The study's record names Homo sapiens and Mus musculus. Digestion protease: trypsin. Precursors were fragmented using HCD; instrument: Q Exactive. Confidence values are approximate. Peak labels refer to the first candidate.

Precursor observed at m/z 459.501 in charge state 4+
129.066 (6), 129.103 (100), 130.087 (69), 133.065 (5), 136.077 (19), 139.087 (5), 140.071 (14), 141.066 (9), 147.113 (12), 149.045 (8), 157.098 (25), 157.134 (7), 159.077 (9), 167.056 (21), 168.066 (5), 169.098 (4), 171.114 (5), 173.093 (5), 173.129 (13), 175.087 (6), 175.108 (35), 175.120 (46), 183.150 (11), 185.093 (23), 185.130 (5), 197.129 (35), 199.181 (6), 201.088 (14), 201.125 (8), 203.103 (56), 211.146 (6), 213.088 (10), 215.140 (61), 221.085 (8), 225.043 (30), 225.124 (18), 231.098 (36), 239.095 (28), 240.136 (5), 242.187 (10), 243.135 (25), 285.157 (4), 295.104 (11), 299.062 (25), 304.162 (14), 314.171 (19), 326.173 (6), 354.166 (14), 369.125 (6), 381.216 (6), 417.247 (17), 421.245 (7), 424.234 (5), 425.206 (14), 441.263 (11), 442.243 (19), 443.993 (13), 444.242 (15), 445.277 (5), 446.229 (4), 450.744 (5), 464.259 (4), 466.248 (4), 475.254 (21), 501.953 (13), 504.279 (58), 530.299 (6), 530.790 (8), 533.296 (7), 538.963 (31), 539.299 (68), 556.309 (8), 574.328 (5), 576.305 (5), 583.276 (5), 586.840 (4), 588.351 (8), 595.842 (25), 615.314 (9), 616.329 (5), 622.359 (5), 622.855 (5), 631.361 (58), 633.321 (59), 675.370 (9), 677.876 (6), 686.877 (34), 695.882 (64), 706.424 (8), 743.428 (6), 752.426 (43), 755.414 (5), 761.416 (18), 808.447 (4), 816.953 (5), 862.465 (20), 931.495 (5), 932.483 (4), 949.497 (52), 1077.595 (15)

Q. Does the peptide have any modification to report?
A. None.

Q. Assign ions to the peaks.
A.
- 175.12: y1
- 304.16: y2
- 417.25: y3
- 504.28: y4
- 633.32: y5
- 761.42: y6
- 381.22: y6++
- 862.47: y7
- 949.50: y8
- 475.25: y8++
- 1077.60: y9
- 539.30: y9++
- 595.84: y10++
- 631.36: y11++
- 421.25: y11+++
- 695.88: y12++
- 464.26: y12+++
- 752.43: y13++
- 501.95: y13+++
- 816.95: y14++
- 203.10: b2
- 615.31: y5-H2O
- 931.50: y8-H2O
- 466.25: y8-H2O++
- 530.30: y9-H2O++
- 530.79: y9-NH3++
- 586.84: y10-H2O++
- 622.36: y11-H2O++
- 622.86: y11-NH3++
- 686.88: y12-H2O++
- 185.09: b2-H2O
- 175.11: a2
- 157.13: internal-AL-CO
- 173.09: internal-EA-CO
- 173.13: internal-SL-CO
- 185.13: internal-AL
- 201.09: internal-EA
- 201.13: internal-SL
- 213.09: internal-TE-H2O
- 215.14: internal-EL-CO
- 225.12: internal-EL-H2O
- 231.10: internal-TE
- 242.19: internal-LK
- 243.14: internal-EL
- 314.17: internal-LEA
- 445.28: internal-KSTK
- 446.23: internal-STKE

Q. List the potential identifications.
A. TTELEALKSTKESLER (almost certain, 99%)

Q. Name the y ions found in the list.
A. y1, y2, y3, y4, y5, y6, y7, y8, y9, y10, y11, y12, y13 and y14.

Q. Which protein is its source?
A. Neurofilament heavy polypeptide (Nefh, P19246, Mus musculus), residues 327 to 342.

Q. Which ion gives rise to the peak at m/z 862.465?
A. You are looking at y7 at m/z 862.465, which corresponds to the last 7 residues (TKESLER), charge 1+.